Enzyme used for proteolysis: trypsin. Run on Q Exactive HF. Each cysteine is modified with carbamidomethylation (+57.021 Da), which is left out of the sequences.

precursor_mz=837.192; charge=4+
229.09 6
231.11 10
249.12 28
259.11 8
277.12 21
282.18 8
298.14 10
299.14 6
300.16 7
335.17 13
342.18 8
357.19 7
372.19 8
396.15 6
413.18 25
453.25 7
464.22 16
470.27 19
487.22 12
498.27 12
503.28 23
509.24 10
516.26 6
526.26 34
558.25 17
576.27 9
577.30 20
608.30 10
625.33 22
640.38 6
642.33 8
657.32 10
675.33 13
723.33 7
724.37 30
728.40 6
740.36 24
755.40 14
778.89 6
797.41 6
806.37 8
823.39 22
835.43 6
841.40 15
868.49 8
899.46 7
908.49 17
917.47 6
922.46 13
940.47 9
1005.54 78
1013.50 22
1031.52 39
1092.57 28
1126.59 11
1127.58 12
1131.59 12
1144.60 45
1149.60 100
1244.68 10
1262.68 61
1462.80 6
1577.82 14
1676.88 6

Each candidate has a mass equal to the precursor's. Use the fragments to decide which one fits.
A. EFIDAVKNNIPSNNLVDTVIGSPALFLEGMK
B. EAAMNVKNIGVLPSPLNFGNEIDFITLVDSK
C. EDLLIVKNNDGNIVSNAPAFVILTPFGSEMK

A, sequence EFIDAVKNNIPSNNLVDTVIGSPALFLEGMK. Matching the b and y ions to the spectrum gives 23 for A, 2 for B and 0 for C.

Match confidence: 0.99
Peaks accounted for:
mz,ion
335.17,y_3
464.22,y_4
577.30,y_5
724.37,y_6
908.49,y_8
1005.54,y_9
503.28,y_9^2
1092.57,y_10
1149.60,y_11
1262.68,y_12
1462.80,y_14
1577.82,y_15
1676.88,y_16
277.12,b_2
576.27,b_5
675.33,b_6
917.47,b_8
1031.52,b_9
516.26,b_9^2
1144.60,b_10
778.89,b_14^2
835.43,b_15^2
1127.58,b_21^2
1131.59,y_11-H2O
1244.68,y_12-H2O
259.11,b_2-H2O
372.19,b_3-H2O
487.22,b_4-H2O
558.25,b_5-H2O
657.32,b_6-H2O
899.46,b_8-H2O
1013.50,b_9-H2O
1126.59,b_10-H2O
249.12,a_2
229.09,internal NN
282.18,internal PAL
299.14,internal PSN
300.16,internal IDA
342.18,internal NNI
357.19,internal KNN
413.18,internal PSNN
470.27,internal KNNI
526.26,internal PSNNL
625.33,internal PSNNLV